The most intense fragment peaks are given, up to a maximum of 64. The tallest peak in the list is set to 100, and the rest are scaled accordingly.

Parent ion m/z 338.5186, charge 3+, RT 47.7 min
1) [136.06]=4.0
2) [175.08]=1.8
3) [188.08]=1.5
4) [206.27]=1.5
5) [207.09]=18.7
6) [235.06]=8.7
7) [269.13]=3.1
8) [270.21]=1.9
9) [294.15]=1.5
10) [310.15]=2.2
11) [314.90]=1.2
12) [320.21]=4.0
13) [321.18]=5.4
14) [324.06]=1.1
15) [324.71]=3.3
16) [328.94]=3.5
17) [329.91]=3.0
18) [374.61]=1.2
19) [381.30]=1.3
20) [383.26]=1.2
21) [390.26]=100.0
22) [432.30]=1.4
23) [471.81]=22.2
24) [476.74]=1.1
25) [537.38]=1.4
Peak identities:
y(4)^2 269.13
y(6)^2 390.26
y(7)^2 471.81
b(2) 235.06
y(5)-H2O^2 324.71
a(2) 207.09
a(3) 320.21
imm. Y 136.06
Likeliest peptide: AYLESFRK [strong]
Mass error: -0.2 ppm; Intensity explained: 84%; Cleavages seen: 3 of 7; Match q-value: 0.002; Source protein: UPF0291 protein SAV1341 (SAV1341, P60074); Position in protein: 37-44; Organism: Staphylococcus aureus

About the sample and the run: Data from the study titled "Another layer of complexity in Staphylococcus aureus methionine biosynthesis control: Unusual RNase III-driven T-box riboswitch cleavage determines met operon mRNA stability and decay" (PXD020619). Organism(s): Staphylococcus aureus subsp. aureus str. Newman. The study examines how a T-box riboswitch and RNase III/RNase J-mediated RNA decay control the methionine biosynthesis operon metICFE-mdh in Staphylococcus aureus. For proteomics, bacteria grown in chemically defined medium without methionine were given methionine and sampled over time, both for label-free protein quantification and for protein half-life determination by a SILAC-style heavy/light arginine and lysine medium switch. For digestion, trypsin was used. Fragmentation method: CID. Fragments were measured at unit resolution, so match them within 0.5 m/z.